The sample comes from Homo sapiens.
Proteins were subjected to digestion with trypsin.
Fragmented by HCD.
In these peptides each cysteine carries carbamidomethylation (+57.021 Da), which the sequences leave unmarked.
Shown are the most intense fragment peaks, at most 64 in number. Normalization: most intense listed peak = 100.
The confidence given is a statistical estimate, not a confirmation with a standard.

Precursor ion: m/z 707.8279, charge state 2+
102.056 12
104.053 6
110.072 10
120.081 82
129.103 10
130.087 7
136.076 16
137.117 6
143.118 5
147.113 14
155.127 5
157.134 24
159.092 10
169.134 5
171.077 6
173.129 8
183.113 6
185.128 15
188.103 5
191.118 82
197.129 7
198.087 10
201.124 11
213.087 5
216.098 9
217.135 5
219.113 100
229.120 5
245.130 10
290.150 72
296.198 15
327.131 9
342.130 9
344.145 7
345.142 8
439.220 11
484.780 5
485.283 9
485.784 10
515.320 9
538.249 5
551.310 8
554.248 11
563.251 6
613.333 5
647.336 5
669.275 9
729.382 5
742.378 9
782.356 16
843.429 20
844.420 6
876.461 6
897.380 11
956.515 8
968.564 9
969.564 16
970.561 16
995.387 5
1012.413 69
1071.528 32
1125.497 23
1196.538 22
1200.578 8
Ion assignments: y1 = 147.113, y3 = 439.220, y4 = 554.248, y5 = 669.275, y6 = 782.356, y7 = 897.380, y8 = 1012.413, y9 = 1125.497, y9++ = 563.251, y10 = 1196.538, b2 = 219.113, b3 = 290.150, y1-H2O = 129.103, y1-NH3 = 130.087, y8-NH3 = 995.387, a2 = 191.118, int(AL-CO) = 157.134, int(AL) = 185.128, int(LN(deam)-CO) = 201.124, int(LN(deam)) = 229.120, int(LN(deam)D) = 344.145, E immonium = 102.056, F immonium = 120.081, Y immonium = 136.076
Plausible peptides:
1) AFALN(deam)DLDDYEK | 0.99
Modified residues: deamidation on N5; Elemental formula: C63H91N13O24; Theoretical neutral mass: 1413.6300 Da; Protein: Tubulin--tyrosine ligase-like protein 12 (TTLL12, Q14166); Protein positions: 499-510; Protein's organism: Homo sapiens; Order taken from the database: A1-F2, Y10-E11